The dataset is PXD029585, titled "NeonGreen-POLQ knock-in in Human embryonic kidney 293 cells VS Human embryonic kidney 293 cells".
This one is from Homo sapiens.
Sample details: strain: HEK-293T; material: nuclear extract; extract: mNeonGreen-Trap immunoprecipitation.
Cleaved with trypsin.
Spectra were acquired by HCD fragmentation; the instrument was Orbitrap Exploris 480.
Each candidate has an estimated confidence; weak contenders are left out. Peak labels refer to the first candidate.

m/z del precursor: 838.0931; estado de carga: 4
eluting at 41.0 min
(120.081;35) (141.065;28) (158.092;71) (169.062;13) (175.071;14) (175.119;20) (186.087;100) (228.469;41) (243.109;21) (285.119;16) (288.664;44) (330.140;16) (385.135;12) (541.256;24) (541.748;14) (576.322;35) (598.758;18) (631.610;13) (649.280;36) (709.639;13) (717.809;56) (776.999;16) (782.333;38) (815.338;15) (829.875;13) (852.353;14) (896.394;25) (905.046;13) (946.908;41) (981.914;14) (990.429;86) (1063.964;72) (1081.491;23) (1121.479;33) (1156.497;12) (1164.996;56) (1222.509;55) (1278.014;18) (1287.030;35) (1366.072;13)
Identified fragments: 175.12 y1+ +R, 576.32 y5+, 288.66 y5++, 1081.49 y10+, 598.76 y11++ +D, 649.28 y12++ +T, 717.81 y13++ +H, 782.33 y14++ +E, 896.39 y16++ +DL, 946.91 y17++ +T, 631.61 y17+++, 990.43 y18++ +S, 1063.96 y19++ +F, 709.64 y19+++, 1121.48 y20++ +D, 1165.00 y21++ +S, 777.00 y21+++, 1222.51 y22++ +D, 815.34 y22+++, 1287.03 y23++ +E, 1366.07 y25++ +GT, 186.09 b2+ +NA, 243.11 b3+ +G, 330.14 b4+ +S, 829.88 y15-H2O++, 981.91 y18-NH3++, 1156.50 y21-NH3++, 1278.01 y23-H2O++, 169.06 b2-NH3+, 158.09 a2+, 175.07 int SS, 120.08 imm F
First choice: NAGSSSDGTEDSDFSTDLEHTDSSESDGTSRR
Confidence: confident, 99%
Competing matches: nothing close
Monoisotopic mass: 3348.3370 Da; Explained intensity: 87%; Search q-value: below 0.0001; Protein match: Histone acetyltransferase KAT7 (KAT7, O95251)